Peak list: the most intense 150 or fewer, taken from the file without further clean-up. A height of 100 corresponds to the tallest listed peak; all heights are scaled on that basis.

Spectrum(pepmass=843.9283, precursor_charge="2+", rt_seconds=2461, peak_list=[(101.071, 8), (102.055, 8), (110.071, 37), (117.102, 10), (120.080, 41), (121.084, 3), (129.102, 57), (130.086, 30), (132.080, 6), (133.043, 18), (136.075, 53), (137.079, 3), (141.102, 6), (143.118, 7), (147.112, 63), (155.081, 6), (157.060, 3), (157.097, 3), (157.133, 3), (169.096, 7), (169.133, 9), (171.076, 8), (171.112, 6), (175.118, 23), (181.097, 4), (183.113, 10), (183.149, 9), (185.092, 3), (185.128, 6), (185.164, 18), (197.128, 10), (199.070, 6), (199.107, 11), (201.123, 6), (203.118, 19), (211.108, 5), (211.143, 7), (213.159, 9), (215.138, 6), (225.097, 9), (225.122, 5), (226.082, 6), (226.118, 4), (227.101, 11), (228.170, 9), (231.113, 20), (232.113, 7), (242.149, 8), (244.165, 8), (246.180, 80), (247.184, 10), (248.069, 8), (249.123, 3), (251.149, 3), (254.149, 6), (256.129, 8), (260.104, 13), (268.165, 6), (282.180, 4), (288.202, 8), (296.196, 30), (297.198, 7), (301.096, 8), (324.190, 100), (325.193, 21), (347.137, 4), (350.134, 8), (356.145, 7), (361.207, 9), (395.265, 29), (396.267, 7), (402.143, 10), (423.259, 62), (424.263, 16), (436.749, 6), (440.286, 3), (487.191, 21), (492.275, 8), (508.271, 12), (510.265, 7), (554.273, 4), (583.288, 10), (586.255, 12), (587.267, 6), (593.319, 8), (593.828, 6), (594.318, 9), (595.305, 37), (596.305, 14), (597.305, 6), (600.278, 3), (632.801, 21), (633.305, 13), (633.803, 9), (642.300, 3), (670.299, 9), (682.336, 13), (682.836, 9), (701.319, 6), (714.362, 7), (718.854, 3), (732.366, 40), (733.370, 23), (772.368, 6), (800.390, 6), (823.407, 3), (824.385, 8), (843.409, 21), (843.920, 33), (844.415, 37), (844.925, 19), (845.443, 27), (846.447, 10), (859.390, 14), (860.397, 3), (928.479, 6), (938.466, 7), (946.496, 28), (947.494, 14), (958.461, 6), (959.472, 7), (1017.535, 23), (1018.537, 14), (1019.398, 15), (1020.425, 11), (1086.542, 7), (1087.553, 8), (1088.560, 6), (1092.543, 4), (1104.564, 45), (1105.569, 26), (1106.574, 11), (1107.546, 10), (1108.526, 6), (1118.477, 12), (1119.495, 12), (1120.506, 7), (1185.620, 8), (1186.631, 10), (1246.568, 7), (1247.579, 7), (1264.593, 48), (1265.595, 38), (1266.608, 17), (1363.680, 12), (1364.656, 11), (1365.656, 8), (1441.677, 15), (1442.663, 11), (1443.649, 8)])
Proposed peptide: [-17.0265]-QVIVC[+57.0215]SATLHSFDVK, probability 99%
Formula: C75H119N19O23S
Calculated monoisotopic mass: 1685.8447 Da
Intensity explained: 61%
Bonds covered: 12 of 14
Protein: ATP-dependent RNA helicase DDX1 (DDX1, Q92499)
Residues: 402-416
Measured neutral mass: 1685.842 Da
Stretches of unproven order: Q1-V2, T8-L9
Annotation: {"101.071": "Imm-Q", "110.071": "Imm-H", "120.080": "Imm-F", "121.084": "Imm-F iso1", "129.102": "y1-H2O", "130.086": "y1-NH3", "133.043": "Imm-C(cam)", "147.112": "y1", "183.113": "a2", "185.164": "internal VI-CO", "197.128": "internal TL-H2O", "211.108": "b2", "213.159": "internal VI", "215.138": "internal TL", "225.097": "internal HS", "228.170": "y2-H2O", "232.113": "internal VC[+57.0215]-CO", "246.180": "y2", "247.184": "y2 iso1", "248.069": "internal C[+57.0215]S", "251.149": "internal LH", "260.104": "internal VC[+57.0215]", "296.196": "a3", "297.198": "a3 iso1", "324.190": "b3", "325.193": "b3 iso1", "347.137": "internal VC[+57.0215]S", "350.134": "internal SFD", "361.207": "y3", "395.265": "a4", "396.267": "a4 iso1", "423.259": "b4", "424.263": "b4 iso1", "487.191": "internal HSFD", "508.271": "y4", "583.288": "b5", "595.305": "y5", "596.305": "y5 iso1", "597.305": "y5 iso2", "632.801": "y11++", "633.305": "y11++ iso1", "633.803": "y11++ iso2", "682.336": "y12++", "682.836": "y12++ iso1", "732.366": "y6", "733.370": "y6 iso1", "928.479": "y8-H2O", "938.466": "b9-NH3", "946.496": "y8", "947.494": "y8 iso1", "1017.535": "y9", "1018.537": "y9 iso1", "1092.543": "b10", "1104.564": "y10", "1105.569": "y10 iso1", "1106.574": "y10 iso2", "1247.579": "y11-NH3", "1264.593": "y11", "1265.595": "y11 iso1", "1266.608": "y11 iso2", "1441.677": "b13"}

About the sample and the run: The sample analysed here came from Homo sapiens. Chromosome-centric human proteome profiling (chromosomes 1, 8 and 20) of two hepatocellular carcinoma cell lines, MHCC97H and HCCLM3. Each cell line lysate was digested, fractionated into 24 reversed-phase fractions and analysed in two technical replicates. Experimental condition: run type: fraction series; strain: MHCC97H; material: cells; health: hepatocellular carcinoma; method: Q Exactive, data-dependent LC-MS/MS. The fragmentation method was HCD.